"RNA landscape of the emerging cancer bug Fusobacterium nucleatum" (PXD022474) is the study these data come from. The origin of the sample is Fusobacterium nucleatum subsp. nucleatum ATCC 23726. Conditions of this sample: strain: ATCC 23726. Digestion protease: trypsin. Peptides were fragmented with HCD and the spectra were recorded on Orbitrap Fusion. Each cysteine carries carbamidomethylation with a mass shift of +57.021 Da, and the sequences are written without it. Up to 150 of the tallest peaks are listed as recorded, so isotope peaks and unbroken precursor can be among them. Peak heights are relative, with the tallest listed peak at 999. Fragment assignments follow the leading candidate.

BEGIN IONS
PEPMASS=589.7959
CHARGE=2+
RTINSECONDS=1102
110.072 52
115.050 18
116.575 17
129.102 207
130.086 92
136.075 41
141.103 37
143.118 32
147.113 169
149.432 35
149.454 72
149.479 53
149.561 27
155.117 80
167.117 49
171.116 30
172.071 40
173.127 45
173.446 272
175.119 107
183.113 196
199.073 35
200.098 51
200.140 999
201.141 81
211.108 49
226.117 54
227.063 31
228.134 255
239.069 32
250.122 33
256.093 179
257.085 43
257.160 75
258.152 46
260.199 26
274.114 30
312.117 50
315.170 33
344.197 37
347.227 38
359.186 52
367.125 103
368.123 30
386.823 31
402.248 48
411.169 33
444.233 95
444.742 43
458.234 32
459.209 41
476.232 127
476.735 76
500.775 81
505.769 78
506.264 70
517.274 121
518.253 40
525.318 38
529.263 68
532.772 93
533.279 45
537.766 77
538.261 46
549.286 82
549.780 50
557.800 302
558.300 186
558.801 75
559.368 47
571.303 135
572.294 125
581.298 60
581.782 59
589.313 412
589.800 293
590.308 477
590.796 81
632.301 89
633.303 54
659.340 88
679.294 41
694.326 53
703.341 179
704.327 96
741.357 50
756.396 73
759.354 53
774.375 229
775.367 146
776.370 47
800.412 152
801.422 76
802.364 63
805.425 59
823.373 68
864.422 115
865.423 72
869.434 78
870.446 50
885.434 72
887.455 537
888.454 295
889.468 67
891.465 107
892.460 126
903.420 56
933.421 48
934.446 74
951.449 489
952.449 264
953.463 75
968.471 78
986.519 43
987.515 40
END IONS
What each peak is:
147.113 y1+
694.326 y5+
864.422 y7+
951.449 y8+
476.232 y8++
532.772 y9++
228.134 b2+
315.170 b3+
756.396 b7+
903.420 b8+
129.102 y1-H2O+
130.086 y1-NH3+
887.455 y8-CH4SO+
934.446 y8-NH3+
444.233 y8-CH4SO++
500.775 y9-CH4SO++
211.108 b2-NH3+
885.434 b8-H2O+
200.140 a2+
201.141 a2+ 13C
476.735 y8++ 13C
865.423 y7+ 13C
888.454 y8-CH4SO+ 13C
952.449 y8+ 13C
Call: NLSGIRDM[+15.9949]EK (high)
PTMs: oxidation on M8
Calculated mass: 1177.5761 Da
Error: +1.0 ppm
Cleavages seen: 7 of 9
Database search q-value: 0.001
Protein: Small ribosomal subunit protein uS2 (rpsB, Q8RIH7)
Position in protein: 148-157
Protein's organism: Fusobacterium nucleatum
Order not shown by the fragments: G4-I5, R6-D7